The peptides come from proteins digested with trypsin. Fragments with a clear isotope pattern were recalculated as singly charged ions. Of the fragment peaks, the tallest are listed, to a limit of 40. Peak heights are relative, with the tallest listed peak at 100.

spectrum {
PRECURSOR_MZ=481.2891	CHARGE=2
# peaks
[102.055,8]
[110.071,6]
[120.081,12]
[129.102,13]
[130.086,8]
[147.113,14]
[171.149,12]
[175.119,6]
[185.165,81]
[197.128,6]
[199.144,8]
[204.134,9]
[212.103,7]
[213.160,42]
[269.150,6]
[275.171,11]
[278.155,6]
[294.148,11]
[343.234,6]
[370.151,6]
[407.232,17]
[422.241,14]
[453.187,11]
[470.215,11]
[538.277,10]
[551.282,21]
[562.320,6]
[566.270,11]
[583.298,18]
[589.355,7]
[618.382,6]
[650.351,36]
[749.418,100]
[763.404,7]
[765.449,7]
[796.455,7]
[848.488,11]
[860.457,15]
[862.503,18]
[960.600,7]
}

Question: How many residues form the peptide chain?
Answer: It contains 9 residues.

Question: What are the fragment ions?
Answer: 749.418 y7, 185.165 a2, 213.160 b2, 650.351 y6, 551.282 y5, 422.241 y4, 147.113 y1, 129.102 y1-18, 120.081 immonium F, 171.149 int(VV-28), 275.171 y3, 848.488 y8, 204.134 y2, 130.086 y1-17, 102.055 immonium E, 199.144 int(VV)

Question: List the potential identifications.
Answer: LVVVEFAGK (confidence 0.99)

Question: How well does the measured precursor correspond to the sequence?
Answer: Calculated m/z: 481.2895; error: -0.8 ppm.